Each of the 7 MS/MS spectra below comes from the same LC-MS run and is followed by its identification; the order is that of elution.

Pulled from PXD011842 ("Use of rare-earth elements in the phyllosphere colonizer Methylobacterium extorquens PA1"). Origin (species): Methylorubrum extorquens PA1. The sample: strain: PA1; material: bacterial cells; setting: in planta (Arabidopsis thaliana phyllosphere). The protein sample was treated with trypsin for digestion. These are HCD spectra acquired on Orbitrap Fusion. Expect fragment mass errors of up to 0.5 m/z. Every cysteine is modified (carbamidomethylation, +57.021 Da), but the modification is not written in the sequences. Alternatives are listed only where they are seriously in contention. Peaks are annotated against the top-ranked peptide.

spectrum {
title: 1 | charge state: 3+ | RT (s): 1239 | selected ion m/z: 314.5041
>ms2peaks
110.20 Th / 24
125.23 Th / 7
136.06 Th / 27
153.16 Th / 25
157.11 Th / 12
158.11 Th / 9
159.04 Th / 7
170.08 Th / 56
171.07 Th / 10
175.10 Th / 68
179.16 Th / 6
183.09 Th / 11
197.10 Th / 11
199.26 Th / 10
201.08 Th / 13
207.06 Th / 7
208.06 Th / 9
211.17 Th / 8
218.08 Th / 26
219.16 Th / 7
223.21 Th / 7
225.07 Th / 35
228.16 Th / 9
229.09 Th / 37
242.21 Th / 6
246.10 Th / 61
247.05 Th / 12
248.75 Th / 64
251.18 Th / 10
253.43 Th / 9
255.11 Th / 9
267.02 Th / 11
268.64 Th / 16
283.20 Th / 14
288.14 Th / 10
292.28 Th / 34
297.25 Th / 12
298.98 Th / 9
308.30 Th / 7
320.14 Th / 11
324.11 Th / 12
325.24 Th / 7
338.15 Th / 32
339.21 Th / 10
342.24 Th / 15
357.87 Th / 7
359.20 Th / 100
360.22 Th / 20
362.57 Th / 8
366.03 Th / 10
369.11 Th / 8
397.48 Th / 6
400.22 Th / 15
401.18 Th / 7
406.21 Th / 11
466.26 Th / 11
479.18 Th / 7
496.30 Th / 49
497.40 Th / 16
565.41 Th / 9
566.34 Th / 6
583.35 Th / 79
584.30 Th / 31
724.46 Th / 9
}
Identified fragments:
| m/z | ion |
|---|---|
| 175.10 | y1 |
| 246.10 | y2 |
| 496.30 | y4 |
| 248.75 | y4^2 |
| 583.35 | y5 |
| 357.87 | y6^2 |
| 228.16 | b2 |
| 157.11 | y1-18 |
| 229.09 | y2-17 |
| 283.20 | b5-18^2 or y5-18^2 |
| 292.28 | y5^2 or b5^2 |
| 342.24 | y3-17 or b3-17 |
| 359.20 | y3 or b3 |
| 110.20 | immonium H |
| 497.40 | y4 isotope |
| 584.30 | y5 isotope |
What it could be:
  INMSHLAR - high, 99%
Chemical formula: C39H68N14O11S
Theoretical neutral mass: 940.4913 Da
Intensity explained: 51%
Species: Methylorubrum extorquens
Order taken from the database: I1-N2, H5-L6

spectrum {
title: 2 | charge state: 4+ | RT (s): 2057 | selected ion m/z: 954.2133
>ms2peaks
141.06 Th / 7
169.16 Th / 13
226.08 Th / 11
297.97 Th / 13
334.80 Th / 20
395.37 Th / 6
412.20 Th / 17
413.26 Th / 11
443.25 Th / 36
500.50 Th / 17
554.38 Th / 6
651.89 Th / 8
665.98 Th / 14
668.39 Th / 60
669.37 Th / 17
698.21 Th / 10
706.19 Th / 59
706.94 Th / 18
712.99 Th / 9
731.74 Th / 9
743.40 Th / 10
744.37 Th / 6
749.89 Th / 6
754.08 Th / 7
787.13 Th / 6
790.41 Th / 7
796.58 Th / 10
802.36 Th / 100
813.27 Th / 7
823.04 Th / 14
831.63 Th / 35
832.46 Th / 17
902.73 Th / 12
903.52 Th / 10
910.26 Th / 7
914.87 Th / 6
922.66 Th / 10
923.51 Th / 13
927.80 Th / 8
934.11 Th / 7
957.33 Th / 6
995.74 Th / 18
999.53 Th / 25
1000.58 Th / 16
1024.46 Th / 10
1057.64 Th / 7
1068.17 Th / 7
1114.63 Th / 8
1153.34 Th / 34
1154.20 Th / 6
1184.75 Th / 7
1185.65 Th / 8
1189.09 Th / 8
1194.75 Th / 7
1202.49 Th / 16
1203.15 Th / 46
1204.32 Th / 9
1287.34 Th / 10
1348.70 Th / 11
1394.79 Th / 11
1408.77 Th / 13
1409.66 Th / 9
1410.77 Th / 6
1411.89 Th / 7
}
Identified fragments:
| m/z | ion |
|---|---|
| 443.25 | y4 |
| 668.39 | y6 |
| 334.80 | y6^2 |
| 999.53 | y9 |
| 500.50 | y9^2 |
| 1348.70 | b13 |
| 923.51 | b18^2 |
| 1024.46 | b20^2 |
| 1153.34 | b23^2 |
| 1202.49 | b24^2 |
| 802.36 | b24^3 |
| 554.38 | y5-17 |
| 706.19 | y13^2 or b21-18^3 |
| 831.63 | b16^2 or y7 |
| 669.37 | y6 isotope |
| 1000.58 | y9 isotope |
What it could be:
  SQESSREVTTGSVNKAPSSNSGNVPAENPAYPQPAQK - fairly high, 90%
Chemical formula: C158H253N49O61
Theoretical neutral mass: 3812.8202 Da
Intensity explained: 49%
Order taken from the database: S1-V13, N14-S18, S19-N20, S21-N23, P25-N28, P29-Y31, P32-Q33, P34-K37

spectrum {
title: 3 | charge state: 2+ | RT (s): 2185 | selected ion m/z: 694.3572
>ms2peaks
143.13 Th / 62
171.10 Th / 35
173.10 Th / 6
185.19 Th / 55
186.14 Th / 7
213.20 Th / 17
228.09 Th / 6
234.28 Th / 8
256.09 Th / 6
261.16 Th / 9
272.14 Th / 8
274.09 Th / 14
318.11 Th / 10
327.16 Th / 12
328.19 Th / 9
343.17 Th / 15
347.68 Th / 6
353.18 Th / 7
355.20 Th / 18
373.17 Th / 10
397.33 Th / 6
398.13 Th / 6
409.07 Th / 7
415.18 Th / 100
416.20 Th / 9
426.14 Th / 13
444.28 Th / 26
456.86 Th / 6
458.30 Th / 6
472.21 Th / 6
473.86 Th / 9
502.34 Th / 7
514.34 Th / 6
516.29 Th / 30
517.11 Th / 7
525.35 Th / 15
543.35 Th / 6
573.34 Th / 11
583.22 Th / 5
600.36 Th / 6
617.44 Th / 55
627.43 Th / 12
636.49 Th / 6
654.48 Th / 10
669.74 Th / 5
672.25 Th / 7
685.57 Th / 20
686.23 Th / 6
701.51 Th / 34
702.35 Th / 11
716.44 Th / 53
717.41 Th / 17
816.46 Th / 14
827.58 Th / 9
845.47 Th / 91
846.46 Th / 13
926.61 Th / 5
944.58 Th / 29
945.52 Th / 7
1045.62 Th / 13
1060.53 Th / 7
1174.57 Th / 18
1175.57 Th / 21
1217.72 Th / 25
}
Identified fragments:
| m/z | ion |
|---|---|
| 261.16 | y3 |
| 318.11 | y4 |
| 415.18 | y5 |
| 516.29 | y6 |
| 617.44 | y7 |
| 716.44 | y8 |
| 845.47 | y9 |
| 944.58 | y10 |
| 1045.62 | y11 |
| 1217.72 | y13 |
| 171.10 | b2 |
| 228.09 | b3 |
| 343.17 | b4 |
| 444.28 | b5 |
| 543.35 | b6 |
| 672.25 | b7 |
| 397.33 | y5-18 |
| 926.61 | y10-18 |
| 514.34 | y11-18^2 |
| 426.14 | b5-18 |
| 525.35 | b6-18 |
| 143.13 | a2 |
| 685.57 | parent-18^2 |
| 416.20 | y5 isotope |
| 517.11 | y6 isotope |
| 717.41 | y8 isotope |
| 846.46 | y9 isotope |
What it could be:
  AVGDTVEVTTPGGGK - high, 99%
Chemical formula: C58H98N16O23
Theoretical neutral mass: 1386.6991 Da
Intensity explained: 62%
Species: Methylorubrum extorquens
Order taken from the database: A1-V2, G13-K15

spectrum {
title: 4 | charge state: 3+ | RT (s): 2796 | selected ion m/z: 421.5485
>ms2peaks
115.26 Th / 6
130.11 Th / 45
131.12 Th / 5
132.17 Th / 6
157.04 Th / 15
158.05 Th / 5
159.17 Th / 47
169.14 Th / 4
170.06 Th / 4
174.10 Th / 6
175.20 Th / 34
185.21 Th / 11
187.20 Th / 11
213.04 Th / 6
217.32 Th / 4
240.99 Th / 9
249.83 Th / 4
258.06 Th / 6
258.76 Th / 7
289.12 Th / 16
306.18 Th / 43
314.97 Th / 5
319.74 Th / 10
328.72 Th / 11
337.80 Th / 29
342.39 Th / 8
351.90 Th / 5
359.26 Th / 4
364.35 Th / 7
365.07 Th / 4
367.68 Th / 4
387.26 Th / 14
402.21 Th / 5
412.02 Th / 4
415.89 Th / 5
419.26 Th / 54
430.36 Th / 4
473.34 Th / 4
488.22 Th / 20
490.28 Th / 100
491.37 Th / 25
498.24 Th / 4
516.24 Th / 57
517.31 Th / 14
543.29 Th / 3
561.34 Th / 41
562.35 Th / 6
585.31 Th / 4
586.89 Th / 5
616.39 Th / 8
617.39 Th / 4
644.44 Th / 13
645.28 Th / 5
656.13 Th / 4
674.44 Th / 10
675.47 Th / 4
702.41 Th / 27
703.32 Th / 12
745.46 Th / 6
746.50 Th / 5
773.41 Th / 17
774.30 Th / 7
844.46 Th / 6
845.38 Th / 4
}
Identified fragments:
| m/z | ion |
|---|---|
| 175.20 | y1 |
| 306.18 | y2 |
| 419.26 | y3 |
| 490.28 | y4 |
| 561.34 | y5 |
| 387.26 | b3 |
| 516.24 | b4 |
| 702.41 | b5 |
| 773.41 | b6 |
| 844.46 | b7 |
| 157.04 | y1-18 |
| 289.12 | y2-17 |
| 402.21 | y3-17 |
| 498.24 | b4-18 |
| 359.26 | a3 |
| 488.22 | a4 |
| 159.17 | immonium W |
| 491.37 | y4 isotope |
| 517.31 | b4 isotope |
| 562.35 | y5 isotope |
| 703.32 | b5 isotope |
| 774.30 | b6 isotope |
| 845.38 | b7 isotope |
What it could be:
  TREEWAALMR - high, 99%
Chemical formula: C54H87N17O16S
Theoretical neutral mass: 1261.6237 Da
Intensity explained: 65%
Order taken from the database: T1-E3

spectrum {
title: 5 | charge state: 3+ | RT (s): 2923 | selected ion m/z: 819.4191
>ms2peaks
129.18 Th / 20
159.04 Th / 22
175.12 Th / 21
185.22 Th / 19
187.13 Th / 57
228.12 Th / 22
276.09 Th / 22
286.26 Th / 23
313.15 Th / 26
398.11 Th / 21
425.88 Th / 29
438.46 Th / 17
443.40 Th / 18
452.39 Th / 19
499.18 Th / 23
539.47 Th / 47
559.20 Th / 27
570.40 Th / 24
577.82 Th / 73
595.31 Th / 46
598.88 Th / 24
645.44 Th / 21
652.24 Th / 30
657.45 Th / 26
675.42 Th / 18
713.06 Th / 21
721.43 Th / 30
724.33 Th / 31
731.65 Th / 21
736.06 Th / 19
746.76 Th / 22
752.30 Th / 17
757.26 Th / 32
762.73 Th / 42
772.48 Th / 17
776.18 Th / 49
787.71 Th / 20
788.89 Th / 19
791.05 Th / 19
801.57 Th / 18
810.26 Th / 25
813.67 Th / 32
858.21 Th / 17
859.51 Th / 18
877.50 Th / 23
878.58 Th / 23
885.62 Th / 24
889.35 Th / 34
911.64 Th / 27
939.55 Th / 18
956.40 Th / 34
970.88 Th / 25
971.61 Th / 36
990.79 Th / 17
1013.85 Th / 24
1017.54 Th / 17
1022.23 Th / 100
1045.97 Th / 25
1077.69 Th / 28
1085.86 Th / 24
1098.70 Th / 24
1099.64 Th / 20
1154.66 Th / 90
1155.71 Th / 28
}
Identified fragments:
| m/z | ion |
|---|---|
| 570.40 | y5 |
| 657.45 | y6 |
| 772.48 | y7 |
| 443.40 | y8^2 |
| 956.40 | y9 |
| 1154.66 | y11 |
| 577.82 | y11^2 |
| 971.61 | y18^2 |
| 1022.23 | y19^2 |
| 187.13 | b2 |
| 286.26 | b3 |
| 595.31 | b11^2 |
| 652.24 | b12^2 |
| 129.18 | y1-18 |
| 939.55 | y9-17 |
| 499.18 | y4 or y14^3 |
| 885.62 | y8 or y16^2 |
| 813.67 | parent-18^3 |
What it could be:
  SVVQTGDM[+15.9949]KLNLPTALDSAHQSK - high, 99%
Chemical formula: C103H174N30O37S
Theoretical neutral mass: 2455.2377 Da
Intensity explained: 38%
Species: Methylorubrum extorquens
Order taken from the database: S1-V2, G6-N11, P13-T14, A19-K23

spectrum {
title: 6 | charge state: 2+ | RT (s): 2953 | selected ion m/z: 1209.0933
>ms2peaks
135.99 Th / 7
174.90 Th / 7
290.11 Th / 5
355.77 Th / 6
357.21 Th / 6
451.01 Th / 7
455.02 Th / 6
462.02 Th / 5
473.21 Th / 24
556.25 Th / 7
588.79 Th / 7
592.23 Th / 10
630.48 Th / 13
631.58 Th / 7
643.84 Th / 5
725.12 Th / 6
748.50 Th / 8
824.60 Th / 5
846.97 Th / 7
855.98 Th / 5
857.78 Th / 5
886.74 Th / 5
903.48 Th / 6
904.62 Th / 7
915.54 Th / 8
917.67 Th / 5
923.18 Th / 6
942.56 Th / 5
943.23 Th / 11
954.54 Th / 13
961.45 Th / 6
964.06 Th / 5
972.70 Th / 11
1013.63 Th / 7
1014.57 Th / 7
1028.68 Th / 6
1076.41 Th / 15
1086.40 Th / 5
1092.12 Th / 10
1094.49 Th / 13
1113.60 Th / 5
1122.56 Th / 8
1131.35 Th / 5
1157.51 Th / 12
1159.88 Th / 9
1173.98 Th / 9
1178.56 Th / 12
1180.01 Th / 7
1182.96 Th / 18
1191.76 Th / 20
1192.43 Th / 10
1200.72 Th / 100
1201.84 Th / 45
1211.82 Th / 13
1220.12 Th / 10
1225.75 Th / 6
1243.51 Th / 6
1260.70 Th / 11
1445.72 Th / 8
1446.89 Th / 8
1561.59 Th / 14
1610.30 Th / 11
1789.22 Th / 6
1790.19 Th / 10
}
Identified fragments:
| m/z | ion |
|---|---|
| 473.21 | y4 |
| 857.78 | y7 |
| 972.70 | y8 |
| 630.48 | b5 |
| 942.56 | b8 |
| 1445.72 | b13 |
| 915.54 | b16^2 |
| 954.54 | y8-18 |
| 943.23 | y17-18^2 |
| 1446.89 | b13 isotope |
What it could be:
  TRQEDQALGPYADDLRDQGIR - fairly high, 90%
Chemical formula: C100H161N33O37
Theoretical neutral mass: 2416.1731 Da
Intensity explained: 16%
Order taken from the database: T1-D5, Q6-L8, G9-D13, L15-R16, Q18-R21

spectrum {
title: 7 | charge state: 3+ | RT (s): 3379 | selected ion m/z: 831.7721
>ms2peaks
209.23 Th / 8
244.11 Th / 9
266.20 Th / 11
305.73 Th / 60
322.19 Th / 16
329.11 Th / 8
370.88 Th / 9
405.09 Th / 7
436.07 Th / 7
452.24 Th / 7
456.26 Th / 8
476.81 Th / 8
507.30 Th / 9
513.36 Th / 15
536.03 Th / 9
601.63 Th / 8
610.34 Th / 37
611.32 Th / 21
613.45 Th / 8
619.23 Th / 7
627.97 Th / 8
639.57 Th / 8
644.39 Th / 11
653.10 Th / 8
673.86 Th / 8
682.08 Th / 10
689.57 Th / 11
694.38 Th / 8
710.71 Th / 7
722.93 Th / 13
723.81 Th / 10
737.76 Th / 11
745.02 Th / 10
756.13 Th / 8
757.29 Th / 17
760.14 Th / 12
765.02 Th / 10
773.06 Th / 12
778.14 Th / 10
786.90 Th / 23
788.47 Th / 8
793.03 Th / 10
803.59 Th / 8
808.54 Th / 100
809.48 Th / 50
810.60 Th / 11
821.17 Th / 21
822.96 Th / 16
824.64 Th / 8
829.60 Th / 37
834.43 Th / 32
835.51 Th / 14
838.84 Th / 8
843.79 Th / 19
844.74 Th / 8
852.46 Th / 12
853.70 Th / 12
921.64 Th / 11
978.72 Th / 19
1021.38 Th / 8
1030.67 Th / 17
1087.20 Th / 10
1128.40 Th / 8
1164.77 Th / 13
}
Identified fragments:
| m/z | ion |
|---|---|
| 329.11 | y3 |
| 513.36 | y5 |
| 610.34 | y6 |
| 305.73 | y6^2 |
| 808.54 | y8 |
| 405.09 | y8^2 |
| 921.64 | y9 |
| 978.72 | y10 |
| 1164.77 | y12 |
| 456.26 | b4 |
| 834.43 | b8 |
| 786.90 | b16^2 |
| 843.79 | b17^2 |
| 694.38 | y7-17 |
| 778.14 | b16-18^2 |
| 1030.67 | b21-18^2 |
| 722.93 | b14^2 or y22^3 |
| 809.48 | y8 isotope |
| 835.51 | b8 isotope |
What it could be:
  PETKPAPLPPATEDAGLPTPPSPGR - fairly high, 90%
Chemical formula: C111H177N29O36
Theoretical neutral mass: 2492.2911 Da
Intensity explained: 49%
Species: Methylorubrum extorquens
Order taken from the database: P1-K4, P5-L8, P9-E13, D14-A15, P18-T19, P21-S22, P23-R25